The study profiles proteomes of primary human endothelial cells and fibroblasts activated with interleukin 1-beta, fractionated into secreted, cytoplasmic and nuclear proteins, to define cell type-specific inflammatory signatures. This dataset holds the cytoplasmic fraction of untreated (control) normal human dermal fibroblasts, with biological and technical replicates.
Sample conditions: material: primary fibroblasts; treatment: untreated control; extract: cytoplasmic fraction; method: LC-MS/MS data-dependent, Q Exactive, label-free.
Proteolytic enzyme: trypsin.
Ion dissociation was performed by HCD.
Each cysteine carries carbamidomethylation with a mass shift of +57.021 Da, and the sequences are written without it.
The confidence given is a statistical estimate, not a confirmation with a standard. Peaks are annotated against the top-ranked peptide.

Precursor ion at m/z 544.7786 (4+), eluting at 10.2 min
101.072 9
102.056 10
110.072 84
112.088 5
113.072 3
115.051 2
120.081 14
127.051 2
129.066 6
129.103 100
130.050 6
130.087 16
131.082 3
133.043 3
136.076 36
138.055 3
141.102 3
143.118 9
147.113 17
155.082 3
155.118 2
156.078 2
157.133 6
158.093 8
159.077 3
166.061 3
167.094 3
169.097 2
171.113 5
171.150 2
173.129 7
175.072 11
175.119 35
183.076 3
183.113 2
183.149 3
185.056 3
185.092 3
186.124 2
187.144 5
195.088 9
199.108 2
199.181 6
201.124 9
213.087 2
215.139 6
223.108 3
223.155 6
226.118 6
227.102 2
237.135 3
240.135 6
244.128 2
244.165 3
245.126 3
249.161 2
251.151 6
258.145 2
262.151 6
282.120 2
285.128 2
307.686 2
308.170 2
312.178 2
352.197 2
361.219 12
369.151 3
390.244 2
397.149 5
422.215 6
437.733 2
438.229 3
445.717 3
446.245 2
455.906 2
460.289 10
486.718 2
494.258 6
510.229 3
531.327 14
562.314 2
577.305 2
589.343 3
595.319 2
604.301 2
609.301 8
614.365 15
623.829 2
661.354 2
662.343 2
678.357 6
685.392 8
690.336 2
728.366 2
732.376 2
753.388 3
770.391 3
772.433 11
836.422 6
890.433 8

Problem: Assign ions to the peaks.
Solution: 175.119 = y1+ +R, 262.151 = y2+ +S, 361.219 = y3+ +V, 460.289 = y4+ +V, 531.327 = y5+ +A, 678.357 = y6+ +M(+15.99), 836.422 = y8+ +SA, 397.149 = b4+, 510.229 = b5+ +L, 609.301 = b6+ +V, 437.733 = b8++ +HK, 158.093 = y1-NH3+, 245.126 = y2-NH3+, 614.365 = y6-CH4SO+, 732.376 = y7-NH3+, 772.433 = y8-CH4SO+, 185.056 = b2-H2O+, 175.072 = a2+, 369.151 = a4+, 282.120 = internal SGH, 308.170 = internal GHL, 352.197 = internal TLH, 110.072 = immonium H, 112.088 = immonium R-NH3

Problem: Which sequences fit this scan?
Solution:
1) DSGHLVHKDTLHSAM(+15.99)AVVSR (confidence 0.99)

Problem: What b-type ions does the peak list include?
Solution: b4, b5, b6 and b8.

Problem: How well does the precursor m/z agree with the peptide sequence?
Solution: Calculation gives m/z 544.7786, hence an error of -0.1 ppm.

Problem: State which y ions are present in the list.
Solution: y1, y2, y3, y4, y5, y6 and y8.

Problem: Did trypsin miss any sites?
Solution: The missed-cleavage count is 1, with no cut after K8.